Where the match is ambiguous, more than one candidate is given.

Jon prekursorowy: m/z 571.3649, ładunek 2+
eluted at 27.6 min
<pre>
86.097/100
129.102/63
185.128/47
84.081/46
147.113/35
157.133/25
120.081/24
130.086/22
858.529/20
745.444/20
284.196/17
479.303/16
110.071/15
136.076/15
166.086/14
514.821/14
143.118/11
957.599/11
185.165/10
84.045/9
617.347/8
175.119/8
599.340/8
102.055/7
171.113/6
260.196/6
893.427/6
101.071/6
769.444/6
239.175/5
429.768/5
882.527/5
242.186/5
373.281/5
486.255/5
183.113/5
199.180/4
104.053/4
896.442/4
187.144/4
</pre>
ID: LAVLKEDLLK 0.99
PTMs: none; Formula: C53H96N12O15; Calculated mass: 1140.7118 Da; Mass error: +3.0 ppm; Bond coverage: 8 of 9; Protein match: Phosphoglucomutase (pgcA_1, C7G6G9); Protein positions: 563-572; Precursor neutral mass: 1140.715 Da; Residues whose order the peaks leave open: E6-D7
Fragment ions: 147.113 is y1, 260.196 is y2, 373.281 is y3, 617.347 is y5, 745.444 is y6, 858.529 is y7, 429.768 is y7++, 957.599 is y8, 479.303 is y8++, 514.821 is y9++, 185.128 is b2, 284.196 is b3, 769.444 is b7, 882.527 is b8, 129.102 is y1-H2O, 130.086 is y1-NH3, 242.186 is y2-H2O, 599.340 is y5-H2O, 157.133 is a2, 143.118 is AV-CO internal, 171.113 is AV internal, 486.255 is LKED internal, 84.045 is E-H2O immonium, 84.081 is K-NH3 immonium, 86.097 is L/I immonium, 102.055 is E immonium

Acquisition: This one is from Roseburia intestinalis L1-82. Experimental condition: strain: L1-82; genome: PRJNA30005; medium: YCFA with 0.5% glucose; time: mid-exponential phase. The enzyme used for digestion was trypsin. The spectra come from Q Exactive, and fragmentation was by HCD.